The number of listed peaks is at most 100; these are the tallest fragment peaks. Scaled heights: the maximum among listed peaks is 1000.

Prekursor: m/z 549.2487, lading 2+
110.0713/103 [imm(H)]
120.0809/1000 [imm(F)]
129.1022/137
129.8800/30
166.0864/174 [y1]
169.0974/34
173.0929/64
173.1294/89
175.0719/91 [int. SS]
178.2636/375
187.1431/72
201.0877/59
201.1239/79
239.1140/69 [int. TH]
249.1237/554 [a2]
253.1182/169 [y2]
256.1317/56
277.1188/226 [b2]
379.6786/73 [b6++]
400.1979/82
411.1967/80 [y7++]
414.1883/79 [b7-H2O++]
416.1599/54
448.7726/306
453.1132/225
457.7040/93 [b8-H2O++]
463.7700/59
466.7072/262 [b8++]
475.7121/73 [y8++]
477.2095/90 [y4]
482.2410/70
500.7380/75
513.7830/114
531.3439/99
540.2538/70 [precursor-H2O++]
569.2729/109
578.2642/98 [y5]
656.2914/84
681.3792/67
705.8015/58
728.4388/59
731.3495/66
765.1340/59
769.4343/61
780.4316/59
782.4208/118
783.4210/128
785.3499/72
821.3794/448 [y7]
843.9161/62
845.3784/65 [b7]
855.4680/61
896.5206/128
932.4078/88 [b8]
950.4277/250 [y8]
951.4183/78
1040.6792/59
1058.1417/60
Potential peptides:
- FEDKTHSSF [99%]
Chemical formula: C49H68N12O17
Error: +0.3 ppm
Share of listed intensity explained: 55%
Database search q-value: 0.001
Protein: Lysosomal-trafficking regulator (LYST, Q99698)
Organism: Homo sapiens
Precursor neutral mass: 1096.483 Da
Residues the ladder does not order: D3-K4

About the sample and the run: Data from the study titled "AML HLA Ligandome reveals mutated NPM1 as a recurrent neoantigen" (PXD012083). Origin (species): Homo sapiens. Experimental condition: clinical group: acute myeloid leukemia; extract: HLA-bound peptides (immunoprecipitation). The peptides were not produced by a protease digestion step. Fragmentation was carried out by HCD.